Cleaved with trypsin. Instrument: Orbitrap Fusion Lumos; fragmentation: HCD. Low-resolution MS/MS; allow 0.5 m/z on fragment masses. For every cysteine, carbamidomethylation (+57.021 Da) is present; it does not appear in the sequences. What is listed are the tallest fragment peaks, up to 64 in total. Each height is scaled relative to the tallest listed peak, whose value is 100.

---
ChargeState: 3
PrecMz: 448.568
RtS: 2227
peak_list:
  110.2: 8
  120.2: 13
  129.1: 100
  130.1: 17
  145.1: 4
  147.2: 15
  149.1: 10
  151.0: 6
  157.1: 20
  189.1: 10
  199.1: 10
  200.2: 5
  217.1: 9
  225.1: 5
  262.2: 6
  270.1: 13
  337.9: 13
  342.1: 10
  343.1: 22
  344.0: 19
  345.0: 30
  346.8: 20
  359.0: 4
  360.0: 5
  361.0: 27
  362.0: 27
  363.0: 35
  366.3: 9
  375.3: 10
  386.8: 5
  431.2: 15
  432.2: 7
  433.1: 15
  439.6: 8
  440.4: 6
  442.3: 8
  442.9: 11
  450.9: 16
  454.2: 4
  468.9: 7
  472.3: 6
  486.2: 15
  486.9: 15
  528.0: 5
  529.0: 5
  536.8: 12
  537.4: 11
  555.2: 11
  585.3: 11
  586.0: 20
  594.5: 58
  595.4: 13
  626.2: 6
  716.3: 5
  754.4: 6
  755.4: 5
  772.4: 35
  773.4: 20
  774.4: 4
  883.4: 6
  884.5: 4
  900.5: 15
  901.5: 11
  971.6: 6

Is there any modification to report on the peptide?
No, none to report.

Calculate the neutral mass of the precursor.
M = (m/z − 1.00728) × 3 = 1342.682 Da.

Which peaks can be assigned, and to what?
147.2 = y(1)+, 262.2 = y(2)+, 375.3 = y(3)+, 472.3 = y(4)+, 772.4 = y(7)+, 386.8 = y(7)++, 900.5 = y(8)+, 450.9 = y(8)++, 971.6 = y(9)+, 486.2 = y(9)++, 536.8 = y(10)++, 594.5 = y(11)++, 157.1 = b(2)+, 716.3 = b(8)+, 454.2 = y(4)-H2O+, 754.4 = y(7)-H2O+, 883.4 = y(8)-NH3+, 129.1 = a(2)+ or y(1)-H2O+, 442.9 = precursor-H2O+++, 773.4 = y(7)+ iso1, 884.5 = y(8)-NH3+ iso1

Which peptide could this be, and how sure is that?
GVDTAQGSRPLDK (confidence 0.99)